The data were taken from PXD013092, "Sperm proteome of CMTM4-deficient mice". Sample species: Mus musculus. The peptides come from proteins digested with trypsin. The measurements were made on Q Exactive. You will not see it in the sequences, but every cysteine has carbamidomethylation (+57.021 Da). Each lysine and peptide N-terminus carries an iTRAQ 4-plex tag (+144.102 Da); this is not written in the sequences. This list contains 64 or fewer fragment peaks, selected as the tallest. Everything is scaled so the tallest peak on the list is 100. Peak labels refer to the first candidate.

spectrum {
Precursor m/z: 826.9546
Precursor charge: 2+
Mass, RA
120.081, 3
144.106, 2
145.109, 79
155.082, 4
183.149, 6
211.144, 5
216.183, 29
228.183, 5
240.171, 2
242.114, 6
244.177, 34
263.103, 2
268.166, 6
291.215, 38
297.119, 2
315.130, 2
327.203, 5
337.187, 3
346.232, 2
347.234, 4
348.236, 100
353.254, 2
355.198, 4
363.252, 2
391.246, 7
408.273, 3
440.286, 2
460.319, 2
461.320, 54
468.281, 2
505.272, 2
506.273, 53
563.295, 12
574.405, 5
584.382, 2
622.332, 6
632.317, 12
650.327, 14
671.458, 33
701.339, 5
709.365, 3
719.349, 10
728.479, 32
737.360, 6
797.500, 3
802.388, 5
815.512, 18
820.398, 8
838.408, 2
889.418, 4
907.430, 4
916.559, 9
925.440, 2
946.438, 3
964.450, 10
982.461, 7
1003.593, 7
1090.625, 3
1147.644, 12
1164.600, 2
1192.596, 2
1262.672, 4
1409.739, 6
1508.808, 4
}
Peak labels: 348.236 -> y2 | 145.109 -> cleaved tag | 461.320 -> y3 | 506.273 -> b3 | 291.215 -> y1 | 244.177 -> b1 | 671.458 -> y5 | 728.479 -> y6 | 216.183 -> a1 | 815.512 -> y7 | 650.327 -> b5 | 1147.644 -> y11 | 563.295 -> b4 | 632.317 -> b5-H2O | 719.349 -> b6-H2O | 964.450 -> b9-H2O | 916.559 -> y8 | 820.398 -> b7-H2O | 982.461 -> b9 | 1003.593 -> y9 | 391.246 -> b2 | 183.149 -> internal-PL-CO | 1409.739 -> y13 | 622.332 -> a5 | 737.360 -> b6 | 268.166 -> internal-GPL | 242.114 -> internal-SGP | 574.405 -> y4 | 211.144 -> internal-PL | 907.430 -> b8-H2O | 1262.672 -> y12 | 155.082 -> internal-GP | 355.198 -> internal-SGPL | 1090.625 -> y10 | 709.365 -> a6 | 120.081 -> immonium F | 797.500 -> y7-H2O | 838.408 -> b7 | 925.440 -> b8 | 1192.596 -> b11 | 263.103 -> internal-FD | 363.252 -> a2 | 1164.600 -> a11
Candidates, best first: {"VFDGSSTSGPLLGK": "99%"}
Formula: C68[13C]6H121N17[15N]2O23 | Calculated mass: 1651.9025 Da | Precursor error: -4.7 ppm | Intensity explained: 91% | Bonds covered: 13 of 13 | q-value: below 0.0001 | Source protein: CUB and zona pellucida-like domain-containing protein 1 (Cuzd1, P70412) | Protein positions: 92-105 | Organism: Mus musculus | Measured neutral mass: 1651.895 Da